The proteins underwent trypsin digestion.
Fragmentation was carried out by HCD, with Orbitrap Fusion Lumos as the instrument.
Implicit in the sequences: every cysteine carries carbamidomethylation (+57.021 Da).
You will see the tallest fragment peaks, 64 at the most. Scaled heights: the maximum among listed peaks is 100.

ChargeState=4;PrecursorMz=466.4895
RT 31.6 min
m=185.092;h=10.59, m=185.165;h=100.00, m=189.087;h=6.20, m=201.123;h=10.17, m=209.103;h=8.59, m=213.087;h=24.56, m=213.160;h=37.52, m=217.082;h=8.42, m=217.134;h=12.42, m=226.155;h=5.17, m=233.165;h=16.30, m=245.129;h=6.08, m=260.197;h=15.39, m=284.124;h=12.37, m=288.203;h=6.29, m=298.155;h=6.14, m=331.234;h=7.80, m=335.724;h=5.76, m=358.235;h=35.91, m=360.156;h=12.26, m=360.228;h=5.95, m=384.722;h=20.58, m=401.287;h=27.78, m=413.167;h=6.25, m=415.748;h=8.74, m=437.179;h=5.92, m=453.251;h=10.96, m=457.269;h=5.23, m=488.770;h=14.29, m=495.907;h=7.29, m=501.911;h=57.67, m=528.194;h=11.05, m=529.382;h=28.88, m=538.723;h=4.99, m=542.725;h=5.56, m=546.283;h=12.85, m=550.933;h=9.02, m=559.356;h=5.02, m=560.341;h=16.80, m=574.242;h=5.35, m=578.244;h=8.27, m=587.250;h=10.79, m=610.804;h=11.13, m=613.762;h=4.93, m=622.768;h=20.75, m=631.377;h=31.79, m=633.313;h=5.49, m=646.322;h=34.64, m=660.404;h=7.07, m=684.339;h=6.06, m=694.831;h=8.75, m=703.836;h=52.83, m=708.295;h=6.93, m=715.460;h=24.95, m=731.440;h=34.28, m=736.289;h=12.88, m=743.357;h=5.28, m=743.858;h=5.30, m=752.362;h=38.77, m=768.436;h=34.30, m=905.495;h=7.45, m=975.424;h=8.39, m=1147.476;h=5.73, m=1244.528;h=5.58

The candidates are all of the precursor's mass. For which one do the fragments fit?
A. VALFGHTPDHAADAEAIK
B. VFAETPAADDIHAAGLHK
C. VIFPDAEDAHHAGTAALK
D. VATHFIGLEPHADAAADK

It is C, VIFPDAEDAHHAGTAALK.

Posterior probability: 0.99
Peak annotations: 185.09 int(PD-CO) | 185.17 a_2 | 209.10 int(AH) | 213.09 int(PD) | 213.16 b_2 | 217.13 int(FP-CO) | 245.13 int(FP) | 260.20 y_2 | 284.12 int(PDA) | 331.23 y_3 | 360.16 int(FPD) | 360.23 b_3 | 384.72 y_8 2+ | 413.17 int(PDAE) | 453.25 y_9 2+ | 488.77 y_10 2+ | 501.91 y_15 3+ | 528.19 int(PDAED) | 546.28 y_11 2+ | 550.93 y_16 3+ | 560.34 y_6 | 610.80 y_12 2+ | 631.38 y_7 | 646.32 y_13 2+ | 694.83 y_14-H2O 2+ | 703.84 y_14 2+ | 743.36 y_15-H2O 2+ | 743.86 y_15-H2O 2+ iso1 | 752.36 y_15 2+ | 768.44 y_8 | 905.50 y_9